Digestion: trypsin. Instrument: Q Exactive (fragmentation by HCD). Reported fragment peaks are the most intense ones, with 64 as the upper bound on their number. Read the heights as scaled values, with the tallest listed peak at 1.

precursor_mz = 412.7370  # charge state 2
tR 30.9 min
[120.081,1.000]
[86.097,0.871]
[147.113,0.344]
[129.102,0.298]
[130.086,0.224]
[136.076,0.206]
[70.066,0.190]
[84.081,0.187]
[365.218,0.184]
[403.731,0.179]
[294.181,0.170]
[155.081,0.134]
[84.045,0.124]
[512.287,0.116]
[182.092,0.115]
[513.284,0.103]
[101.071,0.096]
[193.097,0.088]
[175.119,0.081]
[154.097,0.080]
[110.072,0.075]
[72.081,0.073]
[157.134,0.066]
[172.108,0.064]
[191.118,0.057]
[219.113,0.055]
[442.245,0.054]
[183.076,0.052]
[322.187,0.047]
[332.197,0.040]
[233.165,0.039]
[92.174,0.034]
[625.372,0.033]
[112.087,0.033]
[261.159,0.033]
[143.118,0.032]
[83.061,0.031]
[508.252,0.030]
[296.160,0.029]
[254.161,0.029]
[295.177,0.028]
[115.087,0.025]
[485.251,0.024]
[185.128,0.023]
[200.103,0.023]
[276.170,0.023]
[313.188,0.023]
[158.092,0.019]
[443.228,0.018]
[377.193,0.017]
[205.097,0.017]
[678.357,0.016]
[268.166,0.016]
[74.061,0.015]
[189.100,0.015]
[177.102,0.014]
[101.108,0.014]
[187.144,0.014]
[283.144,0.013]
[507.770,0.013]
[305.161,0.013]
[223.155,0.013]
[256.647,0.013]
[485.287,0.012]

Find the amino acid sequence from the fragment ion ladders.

For the precursor at m/z 412.7370 in charge state 2+, the neutral mass is 823.459 Da.

y ladder from the C-terminus, baseline water + proton = 19.018:
y1 147.113: +128.095 = K
y2 294.181: +147.068 = F
y3 365.218: +71.037 = A
y4 512.287: +147.069 = F
y5 625.372: +113.085 = L/I
Beyond the last y ion, up to the whole peptide (MH+): 199.09 = a gap that fits A + Q (order open)

b ions: N-terminus first, starting mass one proton (1.007):
b2 200.103: +199.096 = a gap that fits A + Q (order open)
b3 313.188: +113.085 = L/I
b ion 678.357: +365.169 = residues not identified by this step
Remaining mass between the last b ion and MH+ - H2O: 128.10 = K

Putting the steps together: {199.096}LFAFK. This is not a full sequence. Read L as L or I.

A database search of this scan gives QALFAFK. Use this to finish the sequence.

199.096 = QA (calculated 199.096)
The whole peptide comes to 823.459 Da, against 823.459 measured.

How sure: firm
Fragment annotation: 120.081 (imm F); 86.097 (imm L/I); 147.113 (y1); 129.102 (y1-18); 130.086 (y1-17); 84.081 (imm K-17); 365.218 (y3); 403.731 (parent-18^2); 294.181 (y2); 84.045 (imm Q-17); 512.287 (y4); 182.092 (b2-18); 513.284 (b5-18); 101.071 (a1); 157.134 (AL-28 internal); 172.108 (a2); 191.118 (FA-28 internal); 219.113 (FA internal); 442.245 (b4-18); 183.076 (b2-17); 332.197 (ALF internal); 233.165 (LF-28 internal); 625.372 (y5); 261.159 (LF internal); 296.160 (b3-17); 295.177 (b3-18); 185.128 (AL internal); 200.103 (b2); 276.170 (y2-18); 313.188 (b3); 443.228 (b4-17); 678.357 (b6); 101.108 (imm K); 256.647 (y4^2)